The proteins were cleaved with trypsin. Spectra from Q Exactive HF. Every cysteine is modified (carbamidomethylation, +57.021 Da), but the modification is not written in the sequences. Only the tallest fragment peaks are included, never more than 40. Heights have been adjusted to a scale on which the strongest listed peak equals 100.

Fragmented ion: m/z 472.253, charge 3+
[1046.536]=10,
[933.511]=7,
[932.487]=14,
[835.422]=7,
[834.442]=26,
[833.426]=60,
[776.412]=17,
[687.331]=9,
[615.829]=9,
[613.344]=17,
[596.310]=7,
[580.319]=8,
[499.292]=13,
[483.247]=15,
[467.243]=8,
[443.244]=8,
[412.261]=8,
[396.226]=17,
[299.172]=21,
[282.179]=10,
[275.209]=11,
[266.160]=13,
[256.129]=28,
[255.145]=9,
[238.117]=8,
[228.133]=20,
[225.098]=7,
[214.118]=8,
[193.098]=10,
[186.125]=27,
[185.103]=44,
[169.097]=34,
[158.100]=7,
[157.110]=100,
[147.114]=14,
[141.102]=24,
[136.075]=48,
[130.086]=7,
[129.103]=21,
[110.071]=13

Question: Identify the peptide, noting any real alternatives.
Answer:
- SPALNVGYNSHKK, 0.99

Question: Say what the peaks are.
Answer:
m/z 833.426: y7
m/z 136.075: immonium Y
m/z 169.097: int PA
m/z 256.129: b3
m/z 186.125: int NV-28
m/z 141.102: int PA-28
m/z 299.172: int ALN
m/z 129.103: y1-18
m/z 228.133: a3
m/z 776.412: y6
m/z 396.226: int PALN
m/z 613.344: y5
m/z 483.247: b5
m/z 932.487: y8
m/z 147.114: y1
m/z 499.292: y4
m/z 266.160: int HK
m/z 110.071: immonium H
m/z 275.209: y2
m/z 282.179: int PAL
m/z 1046.536: y9
m/z 615.829: y11^2+
m/z 412.261: y3
m/z 238.117: b3-18
m/z 214.118: int NV
m/z 443.244: y12^3+
m/z 580.319: y10^2+
m/z 225.098: int SH
m/z 130.086: y1-17
m/z 596.310: y5-17